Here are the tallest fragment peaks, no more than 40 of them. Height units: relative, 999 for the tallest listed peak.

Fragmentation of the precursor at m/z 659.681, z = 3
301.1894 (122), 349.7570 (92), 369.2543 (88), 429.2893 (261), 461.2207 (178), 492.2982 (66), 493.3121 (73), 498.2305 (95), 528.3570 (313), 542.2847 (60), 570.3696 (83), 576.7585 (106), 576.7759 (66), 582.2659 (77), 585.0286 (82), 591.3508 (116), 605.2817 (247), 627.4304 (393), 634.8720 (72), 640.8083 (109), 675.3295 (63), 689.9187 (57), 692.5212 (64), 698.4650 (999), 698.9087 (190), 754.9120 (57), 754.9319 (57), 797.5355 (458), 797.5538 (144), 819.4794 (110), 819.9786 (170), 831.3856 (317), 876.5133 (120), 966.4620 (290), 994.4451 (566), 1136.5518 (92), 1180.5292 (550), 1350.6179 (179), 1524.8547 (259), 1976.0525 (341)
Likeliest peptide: MGSGKGSPEYWVAVVKPGK
Reliability: 99%
Calculated mass: 1976.0190 Da | Matched intensity: 60% | Bond coverage: 10 of 18 | Protein's organism: Arabidopsis thaliana | Neutral mass: 1976.021 Da | Residues the ladder does not order: M1-K5, G6-S7, P8-E9, P17-K19
Assignments: y3 = 301.1894; y4 = 429.2893; y5 = 528.3570; y6 = 627.4304; y7 = 698.4650; y8 = 797.5355; b5 = 461.2207; b7 = 605.2817; b9 = 831.3856; b10 = 994.4451; b11 = 1180.5292; b13 = 1350.6179; internal VAVV = 369.2543

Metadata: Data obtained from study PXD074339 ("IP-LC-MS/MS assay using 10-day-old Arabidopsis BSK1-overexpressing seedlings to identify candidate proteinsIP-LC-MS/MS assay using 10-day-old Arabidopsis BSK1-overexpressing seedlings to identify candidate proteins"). The sample derives from Arabidopsis thaliana. Sample details: material: seedlings; time: 10 days; extract: anti-GFP immunoprecipitation. Proteins were cut into peptides with trypsin. The peptide ions were fragmented by CID; the mass spectrometer was timsTOF Pro.